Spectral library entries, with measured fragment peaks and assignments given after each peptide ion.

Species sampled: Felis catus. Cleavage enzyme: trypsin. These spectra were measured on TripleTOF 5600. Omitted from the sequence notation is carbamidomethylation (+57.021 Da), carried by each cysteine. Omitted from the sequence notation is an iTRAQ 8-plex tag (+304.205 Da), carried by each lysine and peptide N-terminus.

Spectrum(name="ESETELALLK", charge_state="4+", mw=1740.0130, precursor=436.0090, productMz=np.array([102.0556,104.0537,136.0760,139.0868,143.0826,143.0989,143.1095,145.1001,145.1087,147.1120,149.1172,201.1840,203.1833,205.1906,217.0815,219.1928,221.1947,223.2021,229.1191,231.0959,245.0771,305.2102,305.2118,434.2515,451.3162,468.2779,521.2849,564.3852,564.4045,583.2755,583.3000,583.3170,650.3086,650.3330,712.3178,712.3403,712.3646,843.3908,880.3981,880.4238]), i=np.array([182,162,215,87,136,99,108,96,79,86,83,427,197,183,116,241,115,112,98,87,109,302,181,362,1000,111,82,88,139,169,272,156,81,123,155,271,98,174,186,194]), ion=["imm. E","","","","","","","","","","","","","","","","","","","","","","whole tag","b1","y1","","b2","","y2","","","","","b3","","","","","","b5"])
Conf.: almost certain

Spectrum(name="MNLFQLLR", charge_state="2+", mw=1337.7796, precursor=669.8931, productMz=np.array([145.1057,175.1192,201.1832,203.1835,205.1902,219.1942,271.1756,276.1354,305.2100,359.1748,389.2163,436.2509,452.2811,529.3475,550.2933,635.3834,663.3710,676.4025,676.4216,789.5010,810.4517,886.5066,903.5404,938.4942,1034.5524,1034.5869,1051.5618,1051.6025,1116.5848,1118.6031,1120.5995,1190.6774,1192.6465,1192.6718,1192.7065,1194.6747,1194.7170,1196.6865,1321.7642,1338.7867]), i=np.array([36,150,72,50,42,35,34,41,45,38,39,106,34,32,106,38,116,49,59,58,49,38,231,115,181,705,44,34,31,53,52,119,39,73,57,47,56,135,56,1000]), ion=["","y1","","","","","y2-NH3","","","","internal LFQ","b1","y7(2+)","y4","b2","a3","b3","","y5","y6","b4","y7-NH3","y7","b5","b6-NH3","","","b6","","","","","","","","","","","","p"])
Conf.: almost certain

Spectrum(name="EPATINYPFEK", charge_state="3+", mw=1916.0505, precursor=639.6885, productMz=np.array([136.0755,139.0864,141.0959,143.1046,145.1038,147.1097,149.1168,187.1447,201.1837,203.1841,205.1905,217.1335,219.1944,221.1942,223.2012,245.1288,250.1183,252.1360,270.1459,305.2107,374.1707,406.2599,434.2532,451.3147,497.2668,531.3030,562.3454,580.3575,602.3463,659.3585,660.3501,685.3763,703.3858,703.4147,727.4299,798.4662,816.4756,824.4809,824.4836,930.5173]), i=np.array([406,41,62,86,89,47,45,55,146,74,83,190,95,50,52,73,47,82,53,81,46,45,1000,248,47,51,69,207,176,40,41,274,227,45,179,55,60,52,343,244]), ion=["imm. Y","","","","","","","","","","","internal PF-CO","","","","internal PF","","","internal PAT","whole tag","internal PFE","a1","b1","y1","internal PATIN","b2","y2-H2O","y2","b3","","","b4-H2O","b4","","y3","b5-H2O","b5","y4","","b6"])
Conf.: almost certain

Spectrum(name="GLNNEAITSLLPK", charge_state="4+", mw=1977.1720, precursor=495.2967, productMz=np.array([136.0757,143.1038,145.1046,147.1106,155.0824,169.1326,171.0769,197.1283,201.1838,203.1829,205.1872,213.0868,219.1942,221.1958,259.0978,284.1699,305.1980,305.2092,305.2132,362.2269,362.2409,376.1519,418.2926,447.3186,451.3080,451.3289,475.2960,475.3123,475.3343,548.3376,548.3657,548.3674,589.3583,589.3762,703.3816,703.4064,832.4436,903.4488,903.4780,903.5088]), i=np.array([251,215,201,128,172,210,98,104,344,164,172,156,284,150,102,111,98,107,254,308,172,116,284,102,1000,479,189,436,169,98,426,843,186,128,193,99,453,202,262,169]), ion=["","","","","","","","","","","","","","","","","","whole tag","","","","","","a2","","","","b2","","","","y2","b3","","","b4","b5","","b6",""])
Conf.: almost certain

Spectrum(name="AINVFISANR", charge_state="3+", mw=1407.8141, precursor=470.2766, productMz=np.array([136.0770,141.0968,143.1050,145.1053,147.1126,148.0608,153.1117,158.0935,175.1206,201.1840,203.1826,205.1880,233.1691,255.1110,272.1357,284.1244,304.2334,305.2109,343.1770,348.2552,376.2461,420.2421,430.2097,442.2670,447.2316,451.3088,451.3280,461.3378,489.3300,560.3188,560.3344,589.3323,603.3597,603.3882,674.4458,702.4225,702.4568,707.3771,707.4022,712.3586]), i=np.array([309,72,102,124,59,69,108,108,242,157,98,69,132,141,131,87,59,221,71,82,1000,142,74,146,440,155,83,67,316,321,136,62,467,423,72,57,108,244,204,76]), ion=["","","","","","","","y1-NH3","y1","","","","","","y2-NH3","","","","y3-NH3","a1","b1","","y4-NH3","","y4","","","a2","b2","y5","","","","b3","","","b4","y6","",""])
Conf.: almost certain